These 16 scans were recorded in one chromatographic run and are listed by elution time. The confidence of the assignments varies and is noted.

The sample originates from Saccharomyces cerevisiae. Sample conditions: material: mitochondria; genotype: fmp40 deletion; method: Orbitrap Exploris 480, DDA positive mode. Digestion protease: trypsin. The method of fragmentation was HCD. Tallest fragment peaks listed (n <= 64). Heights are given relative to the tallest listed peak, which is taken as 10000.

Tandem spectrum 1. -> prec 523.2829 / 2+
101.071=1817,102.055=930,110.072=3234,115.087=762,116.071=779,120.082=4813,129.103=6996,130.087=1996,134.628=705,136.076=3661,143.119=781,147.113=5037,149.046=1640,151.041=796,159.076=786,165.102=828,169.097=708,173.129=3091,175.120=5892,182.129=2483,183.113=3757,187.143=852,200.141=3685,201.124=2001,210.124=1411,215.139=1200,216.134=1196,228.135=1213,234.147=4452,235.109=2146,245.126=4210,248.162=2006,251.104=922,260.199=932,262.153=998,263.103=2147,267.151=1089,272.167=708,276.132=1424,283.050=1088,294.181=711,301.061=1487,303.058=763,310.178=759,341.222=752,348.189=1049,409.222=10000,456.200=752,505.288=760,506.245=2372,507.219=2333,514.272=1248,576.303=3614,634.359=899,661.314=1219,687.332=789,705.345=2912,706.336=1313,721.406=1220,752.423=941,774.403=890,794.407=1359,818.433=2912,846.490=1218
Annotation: [(147.113, "y_1"), (234.147, "y_2"), (348.189, "y_3"), (576.303, "y_5"), (705.345, "y_6"), (818.433, "y_7"), (228.135, "b_2"), (341.222, "b_3"), (129.103, "y_1-H2O"), (130.087, "y_1-NH3"), (216.134, "y_2-H2O"), (687.332, "y_6-H2O"), (210.124, "b_2-H2O"), (794.407, "b_7-H2O"), (101.071, "a_1"), (200.141, "a_2"), (514.272, "precursor-H2O 2+"), (102.055, "immonium E")]
Suggested sequence: QVLEN(+0.98)LNSK - medium; else QVLENLN(+0.98)SK - very low
Protein: Homoisocitrate dehydrogenase, mitochondrial (LYS12, P40495)
Neutral mass: 1044.551 Da

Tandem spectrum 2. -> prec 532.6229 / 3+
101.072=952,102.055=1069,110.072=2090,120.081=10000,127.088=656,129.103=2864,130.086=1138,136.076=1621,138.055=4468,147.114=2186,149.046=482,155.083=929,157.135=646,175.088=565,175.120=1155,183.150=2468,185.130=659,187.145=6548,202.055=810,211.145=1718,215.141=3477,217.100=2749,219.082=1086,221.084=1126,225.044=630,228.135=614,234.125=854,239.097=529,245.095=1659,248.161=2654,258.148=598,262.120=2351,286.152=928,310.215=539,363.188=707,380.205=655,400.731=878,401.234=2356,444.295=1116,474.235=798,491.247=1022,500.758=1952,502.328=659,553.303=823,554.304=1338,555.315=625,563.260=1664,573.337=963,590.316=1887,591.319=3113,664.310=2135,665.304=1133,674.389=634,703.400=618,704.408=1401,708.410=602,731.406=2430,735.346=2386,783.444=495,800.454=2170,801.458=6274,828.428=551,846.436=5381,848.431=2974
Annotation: [(147.114, "y_1"), (502.328, "y_4"), (380.205, "b_4"), (129.103, "y_1-H2O"), (130.086, "y_1-NH3"), (258.148, "y_2-H2O"), (102.055, "immonium E"), (110.072, "immonium H")]
Suggested sequence: KGGHIDEENILLEK with an M+1 precursor - low
Neutral mass: 1594.847 Da (M+1 peak)

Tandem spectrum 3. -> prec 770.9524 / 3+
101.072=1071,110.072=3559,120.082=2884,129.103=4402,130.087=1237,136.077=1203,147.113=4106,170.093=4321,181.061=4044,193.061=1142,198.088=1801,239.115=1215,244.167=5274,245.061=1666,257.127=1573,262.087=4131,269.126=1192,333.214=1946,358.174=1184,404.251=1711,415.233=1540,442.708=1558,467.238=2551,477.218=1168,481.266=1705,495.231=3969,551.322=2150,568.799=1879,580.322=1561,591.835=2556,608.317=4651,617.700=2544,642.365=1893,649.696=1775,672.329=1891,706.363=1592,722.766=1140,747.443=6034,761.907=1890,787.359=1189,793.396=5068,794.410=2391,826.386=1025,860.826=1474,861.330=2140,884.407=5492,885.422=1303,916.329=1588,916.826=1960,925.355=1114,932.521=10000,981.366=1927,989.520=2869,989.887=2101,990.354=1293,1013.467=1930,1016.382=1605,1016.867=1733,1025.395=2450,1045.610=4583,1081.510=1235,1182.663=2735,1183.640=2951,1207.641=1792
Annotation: [(147.113, "y_1"), (244.167, "y_2"), (415.233, "y_4"), (672.329, "y_6"), (787.359, "y_7"), (884.407, "y_8"), (442.708, "y_8 2+"), (1013.467, "y_9"), (722.766, "y_12 2+"), (860.826, "y_14 2+"), (925.355, "y_15 2+"), (1025.395, "y_17 2+"), (262.087, "b_2"), (129.103, "y_1-H2O"), (130.087, "y_1-NH3"), (916.329, "y_15-H2O 2+"), (916.826, "y_15-NH3 2+"), (981.366, "y_16-NH3 2+"), (1016.382, "y_17-H2O 2+"), (1016.867, "y_17-NH3 2+"), (198.088, "b_2-CH4SO"), (245.061, "b_2-NH3"), (269.126, "b_3-CH4SO"), (101.072, "immonium Q"), (120.082, "immonium F"), (136.077, "immonium Y"), (861.330, "y_14 2+ 13C")]
Suggested sequence: NM(+15.99)AEEFEYDDEPDEQGNPK with a calcium ion in place of two protons (+37.947 Da) (unlocalised) - fairly high
Protein: Cytochrome c1, heme protein, mitochondrial (CYT1, P07143)
Neutral mass: 2309.835 Da

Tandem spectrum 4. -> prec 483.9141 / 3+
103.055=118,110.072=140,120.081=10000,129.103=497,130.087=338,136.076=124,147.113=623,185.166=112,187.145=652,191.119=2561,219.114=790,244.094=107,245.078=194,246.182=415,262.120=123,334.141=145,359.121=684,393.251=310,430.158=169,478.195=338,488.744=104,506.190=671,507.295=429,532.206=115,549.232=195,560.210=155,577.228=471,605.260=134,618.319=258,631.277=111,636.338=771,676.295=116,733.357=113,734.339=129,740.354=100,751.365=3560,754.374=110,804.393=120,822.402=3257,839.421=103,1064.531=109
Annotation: [(147.113, "y_1"), (740.354, "y_6"), (488.744, "y_8 2+"), (839.421, "b_8"), (129.103, "y_1-H2O"), (130.087, "y_1-NH3"), (822.402, "y_7-NH3"), (187.145, "a_2"), (110.072, "immonium H"), (136.076, "immonium Y")]
Suggested sequence: TISTAHVEYETAK - medium
Neutral mass: 1448.720 Da

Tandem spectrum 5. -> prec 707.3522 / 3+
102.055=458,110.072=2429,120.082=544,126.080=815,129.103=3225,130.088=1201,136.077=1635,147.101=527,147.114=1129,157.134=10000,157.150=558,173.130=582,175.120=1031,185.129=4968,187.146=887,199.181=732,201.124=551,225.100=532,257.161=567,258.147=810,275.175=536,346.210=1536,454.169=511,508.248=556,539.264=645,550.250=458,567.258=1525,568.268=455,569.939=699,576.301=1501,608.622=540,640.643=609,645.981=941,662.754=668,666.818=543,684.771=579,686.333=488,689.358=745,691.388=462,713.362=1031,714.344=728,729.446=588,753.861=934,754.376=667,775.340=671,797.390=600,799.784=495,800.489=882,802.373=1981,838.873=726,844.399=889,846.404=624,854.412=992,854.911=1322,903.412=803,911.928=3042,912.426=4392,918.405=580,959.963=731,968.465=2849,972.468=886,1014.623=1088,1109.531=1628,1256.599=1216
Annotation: [(147.114, "y_1"), (275.175, "y_2"), (346.210, "y_3"), (576.301, "y_5"), (713.362, "y_6"), (844.399, "y_7"), (972.468, "y_8"), (1109.531, "y_9"), (1256.599, "y_10"), (753.861, "y_12 2+"), (797.390, "y_13 2+"), (854.412, "y_14 2+"), (911.928, "y_15 2+"), (968.465, "y_16 2+"), (645.981, "y_16 3+"), (185.129, "b_2"), (129.103, "y_1-H2O"), (130.088, "y_1-NH3"), (257.161, "y_2-H2O"), (258.147, "y_2-NH3"), (903.412, "y_15-NH3 2+"), (959.963, "y_16-NH3 2+"), (157.134, "a_2"), (225.100, "internal SH"), (454.169, "internal N(+0.98)NSH"), (102.055, "immonium E"), (110.072, "immonium H"), (120.082, "immonium F"), (854.911, "y_14 2+ 13C"), (912.426, "y_15 2+ 13C")]
Suggested sequence: ALLN(+0.98)NSHLFHQMHTEAQK - low; else ALLNN(+0.98)SHLFHQMHTEAQK - very low
Protein: Dihydrolipoyl dehydrogenase, mitochondrial (LPD1, P09624)
Neutral mass: 2119.035 Da

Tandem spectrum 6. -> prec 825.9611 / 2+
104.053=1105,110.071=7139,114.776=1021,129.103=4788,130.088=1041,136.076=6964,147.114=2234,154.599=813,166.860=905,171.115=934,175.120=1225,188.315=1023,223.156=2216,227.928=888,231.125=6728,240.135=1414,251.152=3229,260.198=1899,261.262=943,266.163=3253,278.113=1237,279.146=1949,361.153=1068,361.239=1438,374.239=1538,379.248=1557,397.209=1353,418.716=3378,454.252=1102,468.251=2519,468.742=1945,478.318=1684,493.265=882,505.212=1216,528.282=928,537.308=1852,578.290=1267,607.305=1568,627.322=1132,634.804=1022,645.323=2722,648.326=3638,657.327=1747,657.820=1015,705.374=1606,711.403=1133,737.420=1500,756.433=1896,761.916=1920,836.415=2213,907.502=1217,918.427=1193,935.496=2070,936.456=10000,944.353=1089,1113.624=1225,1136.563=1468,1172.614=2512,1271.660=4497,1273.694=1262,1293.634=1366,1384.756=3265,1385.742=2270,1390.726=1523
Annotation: [(147.114, "y_1"), (260.198, "y_2"), (374.239, "y_3"), (537.308, "y_4"), (737.420, "y_6"), (1172.614, "y_10"), (1271.660, "y_11"), (1384.756, "y_12"), (266.163, "b_2"), (379.248, "b_3"), (478.318, "b_4"), (1113.624, "b_10"), (1390.726, "b_12"), (129.103, "y_1-H2O"), (130.088, "y_1-NH3"), (578.290, "y_10-NH3 2+"), (361.239, "b_3-H2O"), (110.071, "immonium H"), (136.076, "immonium Y")]
Suggested sequence: KHIVNYASSLYNLK with an M+1 precursor - high
Modifications: none
Protein: Small ribosomal subunit protein mS43 (MRP1, P10662)
Neutral mass: 1649.908 Da (M+1 peak)

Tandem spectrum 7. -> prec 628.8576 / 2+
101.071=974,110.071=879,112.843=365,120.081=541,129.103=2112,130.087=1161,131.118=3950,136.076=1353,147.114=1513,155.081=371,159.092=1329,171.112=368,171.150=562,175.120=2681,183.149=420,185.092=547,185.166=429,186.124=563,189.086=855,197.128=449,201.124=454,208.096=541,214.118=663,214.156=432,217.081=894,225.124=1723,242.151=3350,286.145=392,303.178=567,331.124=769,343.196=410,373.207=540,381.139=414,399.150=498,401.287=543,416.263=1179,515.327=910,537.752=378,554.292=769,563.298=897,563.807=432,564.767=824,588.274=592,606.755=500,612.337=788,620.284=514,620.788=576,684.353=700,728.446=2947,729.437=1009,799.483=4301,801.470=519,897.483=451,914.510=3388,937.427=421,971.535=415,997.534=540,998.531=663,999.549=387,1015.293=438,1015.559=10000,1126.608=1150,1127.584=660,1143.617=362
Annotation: [(175.120, "y_1"), (303.178, "y_2"), (416.263, "y_3"), (728.446, "y_6"), (799.483, "y_7"), (914.510, "y_8"), (1015.559, "y_9"), (1143.617, "y_10"), (242.151, "b_2"), (343.196, "b_3"), (897.483, "y_8-NH3"), (998.531, "y_9-NH3"), (225.124, "b_2-NH3"), (214.156, "a_2"), (171.112, "internal AV"), (186.124, "internal VN-CO"), (189.086, "internal TN(+0.98)-CO"), (214.118, "internal VN"), (217.081, "internal TN(+0.98)"), (101.071, "immonium Q")]
Suggested sequence: IQTN(+0.98)AVNVLQR - high
Modifications: deamidation on N4
Protein: Small ribosomal subunit protein mS23 (RSM25, P40496)
Neutral mass: 1255.701 Da

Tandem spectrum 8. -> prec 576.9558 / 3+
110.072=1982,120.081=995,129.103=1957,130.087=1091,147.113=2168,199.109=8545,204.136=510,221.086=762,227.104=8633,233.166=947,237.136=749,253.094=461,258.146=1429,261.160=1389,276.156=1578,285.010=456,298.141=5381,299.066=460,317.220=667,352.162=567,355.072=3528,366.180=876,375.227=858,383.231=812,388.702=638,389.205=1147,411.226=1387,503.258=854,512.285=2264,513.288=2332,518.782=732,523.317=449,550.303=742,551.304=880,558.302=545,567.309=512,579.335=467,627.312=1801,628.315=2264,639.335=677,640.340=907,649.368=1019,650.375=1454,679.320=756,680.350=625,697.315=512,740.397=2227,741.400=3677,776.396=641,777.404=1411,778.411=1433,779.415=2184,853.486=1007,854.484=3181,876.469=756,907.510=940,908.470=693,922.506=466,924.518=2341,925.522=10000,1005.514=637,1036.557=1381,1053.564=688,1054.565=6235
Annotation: [(147.113, "y_1"), (627.312, "y_5"), (261.160, "b_2"), (129.103, "y_1-H2O"), (130.087, "y_1-NH3"), (233.166, "a_2"), (110.072, "immonium H"), (120.081, "immonium F")]
Suggested sequence: IFVPEVQSSDHIN(+0.98)DK - very low
Neutral mass: 1727.846 Da

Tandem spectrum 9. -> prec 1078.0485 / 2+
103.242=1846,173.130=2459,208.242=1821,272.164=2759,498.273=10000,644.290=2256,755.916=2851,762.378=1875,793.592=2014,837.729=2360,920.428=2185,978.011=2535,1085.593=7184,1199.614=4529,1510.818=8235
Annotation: [(498.273, "y_4"), (1085.593, "y_9"), (1199.614, "y_10"), (1510.818, "y_13"), (755.916, "y_13 2+"), (272.164, "b_3"), (644.290, "b_6"), (173.130, "a_2")]
Suggested sequence: SLAENEPTLNPFTNKPPER with an M+1 precursor - fairly high
Modifications: none
Protein: Iron-sulfur cluster assembly factor IBA57, mitochondrial (IBA57, P47158)
Neutral mass: 2154.082 Da (M+1 peak)

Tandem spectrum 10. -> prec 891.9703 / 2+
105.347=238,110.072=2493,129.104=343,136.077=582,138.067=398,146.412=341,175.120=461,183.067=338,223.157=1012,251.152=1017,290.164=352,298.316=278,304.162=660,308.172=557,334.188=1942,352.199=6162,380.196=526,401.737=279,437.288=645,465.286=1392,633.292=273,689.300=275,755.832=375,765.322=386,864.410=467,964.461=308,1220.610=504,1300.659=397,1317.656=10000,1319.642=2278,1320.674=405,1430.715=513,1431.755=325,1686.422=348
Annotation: [(175.120, "y_1"), (304.162, "y_2"), (765.322, "y_6"), (1220.610, "y_11"), (1317.656, "y_12"), (352.199, "b_3"), (465.286, "b_4"), (334.188, "b_3-H2O"), (437.288, "a_4"), (223.157, "internal HI-CO"), (251.152, "internal HI"), (110.072, "immonium H")]
Suggested sequence: LTHIPSGIVVSMQDER with an M+1 precursor - fairly high
Modifications: none
Protein: Peptide chain release factor 1, mitochondrial (MRF1, P30775)
Neutral mass: 1781.926 Da (M+1 peak)

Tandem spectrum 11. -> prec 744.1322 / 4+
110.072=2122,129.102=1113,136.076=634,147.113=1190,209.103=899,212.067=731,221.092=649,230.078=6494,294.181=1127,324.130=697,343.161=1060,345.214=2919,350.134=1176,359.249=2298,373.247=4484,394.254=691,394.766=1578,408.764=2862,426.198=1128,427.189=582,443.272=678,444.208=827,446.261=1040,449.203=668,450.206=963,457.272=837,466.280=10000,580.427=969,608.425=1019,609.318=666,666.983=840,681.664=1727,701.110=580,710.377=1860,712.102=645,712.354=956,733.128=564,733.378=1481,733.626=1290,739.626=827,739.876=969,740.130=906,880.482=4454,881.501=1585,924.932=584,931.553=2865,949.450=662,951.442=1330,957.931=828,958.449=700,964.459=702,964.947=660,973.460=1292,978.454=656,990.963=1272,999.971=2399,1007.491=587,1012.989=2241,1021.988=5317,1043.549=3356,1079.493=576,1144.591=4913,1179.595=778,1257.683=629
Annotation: [(147.113, "y_1"), (924.932, "y_17 2+"), (973.460, "y_18 2+"), (1021.988, "y_19 2+"), (1079.493, "y_20 2+"), (608.425, "b_5"), (373.247, "b_6 2+"), (408.764, "b_7 2+"), (931.553, "b_8"), (466.280, "b_8 2+"), (129.102, "y_1-H2O"), (964.459, "y_18-H2O 2+"), (964.947, "y_18-NH3 2+"), (1012.989, "y_19-H2O 2+"), (457.272, "b_8-H2O 2+"), (580.427, "a_5"), (739.626, "precursor-H2O 4+"), (739.876, "precursor-NH3 4+"), (324.130, "internal HAD"), (110.072, "immonium H"), (740.130, "precursor-NH3 4+ 13C")]
Suggested sequence: LRKPIHADPPSFAEQSTSAEILETGIK, carrying a calcium ion in place of two protons (+37.947 Da) at an undetermined site - low
Neutral mass: 2972.500 Da

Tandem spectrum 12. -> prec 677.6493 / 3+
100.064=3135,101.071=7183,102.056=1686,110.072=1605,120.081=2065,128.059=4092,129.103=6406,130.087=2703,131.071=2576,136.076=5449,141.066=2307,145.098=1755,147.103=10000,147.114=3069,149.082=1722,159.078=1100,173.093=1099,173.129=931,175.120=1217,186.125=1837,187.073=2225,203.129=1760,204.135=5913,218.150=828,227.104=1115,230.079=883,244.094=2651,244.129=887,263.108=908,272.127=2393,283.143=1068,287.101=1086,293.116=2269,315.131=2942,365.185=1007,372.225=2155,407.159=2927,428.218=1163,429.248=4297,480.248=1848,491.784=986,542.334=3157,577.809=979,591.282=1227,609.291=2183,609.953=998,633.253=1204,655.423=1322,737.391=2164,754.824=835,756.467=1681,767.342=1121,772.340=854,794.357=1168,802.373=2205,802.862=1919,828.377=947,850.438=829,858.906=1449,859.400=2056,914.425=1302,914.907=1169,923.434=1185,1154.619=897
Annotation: [(147.114, "y_1"), (204.135, "y_2"), (480.248, "y_4"), (609.291, "y_5"), (737.391, "y_6"), (802.373, "y_14 2+"), (858.906, "y_15 2+"), (187.073, "b_2"), (315.131, "b_3"), (428.218, "b_4"), (129.103, "y_1-H2O"), (130.087, "y_1-NH3"), (186.125, "y_2-H2O"), (591.282, "y_5-H2O"), (914.425, "y_16-NH3 2+"), (767.342, "b_14-H2O 2+"), (159.078, "a_2"), (101.071, "immonium Q"), (102.056, "immonium E"), (120.081, "immonium F"), (859.400, "y_15 2+ 13C")]
Suggested sequence: ADQLANDTENSIKEFEGK + a sodium ion in place of a proton (+21.982 Da) (site open) - very low; else ADQLANDTENSLKEFEGK and a sodium ion in place of a proton (+21.982 Da), position not fixed by the fragments - very low
Neutral mass: 2029.926 Da

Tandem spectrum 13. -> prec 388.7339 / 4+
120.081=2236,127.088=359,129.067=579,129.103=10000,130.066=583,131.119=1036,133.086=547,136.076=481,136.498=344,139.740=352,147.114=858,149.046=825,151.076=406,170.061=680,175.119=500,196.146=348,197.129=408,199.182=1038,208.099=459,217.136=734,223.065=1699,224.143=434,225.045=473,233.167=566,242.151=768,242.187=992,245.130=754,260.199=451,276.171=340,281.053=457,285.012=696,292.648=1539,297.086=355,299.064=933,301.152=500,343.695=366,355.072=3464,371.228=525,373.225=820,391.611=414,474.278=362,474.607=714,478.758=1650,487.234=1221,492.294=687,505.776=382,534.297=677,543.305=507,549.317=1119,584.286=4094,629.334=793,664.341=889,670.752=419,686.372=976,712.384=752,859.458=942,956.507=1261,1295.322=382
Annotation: [(147.114, "y_1"), (301.152, "y_3"), (487.234, "y_4"), (584.286, "y_5"), (292.648, "y_5 2+"), (712.384, "y_6"), (859.458, "y_7"), (956.507, "y_8"), (478.758, "y_8 2+"), (242.151, "b_2"), (129.103, "y_1-H2O"), (534.297, "y_9-NH3 2+"), (224.143, "b_2-H2O"), (373.225, "internal KPF"), (120.081, "immonium F")]
Suggested sequence: LQLLKPFKPWD(-18.01)GK - fairly high
Modifications: dehydration on D11
Protein: Aconitate hydratase, mitochondrial (ACO1, P19414)
Neutral mass: 1550.906 Da

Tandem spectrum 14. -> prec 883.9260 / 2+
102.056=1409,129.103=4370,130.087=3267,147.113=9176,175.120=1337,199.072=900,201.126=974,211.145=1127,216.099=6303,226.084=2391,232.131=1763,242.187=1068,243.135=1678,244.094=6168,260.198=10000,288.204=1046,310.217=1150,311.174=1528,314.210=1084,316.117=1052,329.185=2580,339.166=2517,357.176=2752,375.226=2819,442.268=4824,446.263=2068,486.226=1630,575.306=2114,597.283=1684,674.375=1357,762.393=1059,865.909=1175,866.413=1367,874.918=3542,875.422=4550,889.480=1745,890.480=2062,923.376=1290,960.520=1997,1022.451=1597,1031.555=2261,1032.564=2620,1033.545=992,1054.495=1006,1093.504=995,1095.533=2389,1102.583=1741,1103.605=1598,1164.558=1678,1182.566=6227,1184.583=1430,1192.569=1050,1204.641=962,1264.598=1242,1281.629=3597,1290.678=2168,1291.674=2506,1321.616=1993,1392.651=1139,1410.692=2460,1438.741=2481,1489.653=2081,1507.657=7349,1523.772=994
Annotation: [(147.113, "y_1"), (260.198, "y_2"), (375.226, "y_3"), (446.263, "y_4"), (575.306, "y_5"), (674.375, "y_6"), (1095.533, "y_10"), (1182.566, "y_11"), (1281.629, "y_12"), (1410.692, "y_13"), (1523.772, "y_14"), (762.393, "y_14 2+"), (244.094, "b_2"), (357.176, "b_3"), (486.226, "b_4"), (1507.657, "b_14"), (129.103, "y_1-H2O"), (130.087, "y_1-NH3"), (242.187, "y_2-H2O"), (1164.558, "y_11-H2O"), (1264.598, "y_12-NH3"), (226.084, "b_2-H2O"), (339.166, "b_3-H2O"), (1489.653, "b_14-H2O"), (102.056, "a_1"), (216.099, "a_2"), (329.185, "a_3"), (874.918, "precursor-H2O 2+"), (875.422, "precursor-NH3 2+"), (243.135, "internal LE"), (316.117, "internal EAD")]
Suggested sequence: ENLEVSGENVVEADLK + a sodium ion in place of a proton (+21.982 Da) (site open) - fairly high
Protein: Cytochrome b-c1 complex subunit 2, mitochondrial (QCR2, P07257)
Neutral mass: 1765.837 Da

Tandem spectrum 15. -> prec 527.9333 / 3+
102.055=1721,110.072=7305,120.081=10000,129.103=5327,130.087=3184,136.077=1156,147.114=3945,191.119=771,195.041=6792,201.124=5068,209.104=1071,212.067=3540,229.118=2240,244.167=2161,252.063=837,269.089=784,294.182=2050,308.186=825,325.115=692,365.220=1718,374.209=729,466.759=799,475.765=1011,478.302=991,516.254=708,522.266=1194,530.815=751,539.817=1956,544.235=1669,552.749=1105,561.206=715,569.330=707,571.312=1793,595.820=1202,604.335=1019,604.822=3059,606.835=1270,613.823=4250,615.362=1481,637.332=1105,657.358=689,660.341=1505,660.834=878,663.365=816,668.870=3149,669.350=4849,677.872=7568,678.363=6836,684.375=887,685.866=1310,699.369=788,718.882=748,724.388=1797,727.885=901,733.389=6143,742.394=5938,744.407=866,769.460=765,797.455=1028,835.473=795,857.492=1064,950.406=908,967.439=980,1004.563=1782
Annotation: [(147.114, "y_1"), (294.182, "y_2"), (365.220, "y_3"), (478.302, "y_4"), (615.362, "y_5"), (308.186, "y_5 2+"), (744.407, "y_6"), (857.492, "y_7"), (1004.563, "y_8"), (571.312, "y_9 2+"), (606.835, "y_10 2+"), (657.358, "y_11 2+"), (685.866, "y_12 2+"), (212.067, "b_2"), (269.089, "b_3"), (967.439, "b_9"), (552.749, "b_10 2+"), (129.103, "y_1-H2O"), (130.087, "y_1-NH3"), (195.041, "b_2-NH3"), (252.063, "b_3-NH3"), (561.206, "b_6-NH3"), (950.406, "b_9-NH3"), (544.235, "b_10-NH3 2+"), (209.104, "internal AH"), (102.055, "immonium E"), (110.072, "immonium H"), (120.081, "immonium F")]
Suggested sequence: N(-17.03)NGTAHFLEHLAFK - very low; else NN(-17.03)GTAHFLEHLAFK - very low
Neutral mass: 1580.778 Da

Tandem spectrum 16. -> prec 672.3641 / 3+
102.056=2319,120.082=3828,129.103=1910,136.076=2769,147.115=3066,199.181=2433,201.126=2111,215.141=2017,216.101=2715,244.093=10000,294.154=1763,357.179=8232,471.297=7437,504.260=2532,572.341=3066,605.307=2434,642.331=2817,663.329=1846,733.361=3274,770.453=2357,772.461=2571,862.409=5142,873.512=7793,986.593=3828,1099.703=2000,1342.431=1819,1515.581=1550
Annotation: [(147.115, "y_1"), (770.453, "y_6"), (504.260, "b_4"), (605.307, "b_5"), (733.361, "b_6"), (862.409, "b_7"), (129.103, "y_1-H2O"), (294.154, "b_5-H2O 2+"), (102.056, "immonium E"), (120.082, "immonium F"), (136.076, "immonium Y")]
Suggested sequence: RAFETQEPATIVTYLFK with an M+1 precursor - fairly high
Modifications: none
Protein: Arginine--tRNA ligase, mitochondrial (MSR1, P38714)
Neutral mass: 2014.070 Da (M+1 peak)